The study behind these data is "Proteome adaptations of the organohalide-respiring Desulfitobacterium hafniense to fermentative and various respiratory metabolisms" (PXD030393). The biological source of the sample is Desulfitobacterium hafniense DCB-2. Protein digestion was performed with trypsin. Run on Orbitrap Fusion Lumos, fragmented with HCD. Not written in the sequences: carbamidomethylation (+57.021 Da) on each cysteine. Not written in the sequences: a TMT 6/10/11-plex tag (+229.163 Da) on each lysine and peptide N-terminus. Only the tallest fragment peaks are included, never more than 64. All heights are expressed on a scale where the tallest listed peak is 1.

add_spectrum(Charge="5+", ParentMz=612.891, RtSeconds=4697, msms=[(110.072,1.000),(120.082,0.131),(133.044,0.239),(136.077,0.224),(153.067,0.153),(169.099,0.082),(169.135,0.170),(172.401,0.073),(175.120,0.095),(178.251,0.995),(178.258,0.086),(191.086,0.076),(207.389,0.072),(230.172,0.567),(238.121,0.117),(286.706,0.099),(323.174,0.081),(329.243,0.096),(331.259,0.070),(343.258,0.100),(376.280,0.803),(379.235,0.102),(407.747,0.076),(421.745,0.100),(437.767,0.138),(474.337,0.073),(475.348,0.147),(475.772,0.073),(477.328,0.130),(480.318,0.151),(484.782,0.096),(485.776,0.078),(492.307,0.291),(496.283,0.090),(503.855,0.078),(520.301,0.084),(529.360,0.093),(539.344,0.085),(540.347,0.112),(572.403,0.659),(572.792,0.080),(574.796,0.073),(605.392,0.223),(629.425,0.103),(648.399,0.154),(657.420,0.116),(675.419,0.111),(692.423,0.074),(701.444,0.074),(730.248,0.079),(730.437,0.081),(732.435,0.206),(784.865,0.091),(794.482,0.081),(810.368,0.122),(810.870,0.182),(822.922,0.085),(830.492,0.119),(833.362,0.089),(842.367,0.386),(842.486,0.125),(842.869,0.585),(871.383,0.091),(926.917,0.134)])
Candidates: {"VYLSM(ox)SCNHCADPACM(ox)AVCPVK": 0.90}
Formula: C121[13C]8H208N32[15N]2O39S6
Calculated mass: 3059.3871 Da
Share of listed intensity explained: 50%
Backbone bonds with an ion: 9 of 21
Protein match: 4Fe-4S ferredoxin iron-sulfur binding domain protein (Dhaf_3360, B8G2M8)
Order taken from the database: M5-D12, P13-V18
Marked peaks:
mz,ion
110.072,immonium H
133.044,immonium C(cam)
136.077,immonium Y
230.172,whole tag
286.706,y3++
329.243,b1
376.280,y1
407.747,y5-NH3++
475.348,y2
492.307,b2
572.403,y3
605.392,b3
692.423,b4
732.435,y4
833.362,b12-H2O++
842.367,b12++
842.869,b12++ isotope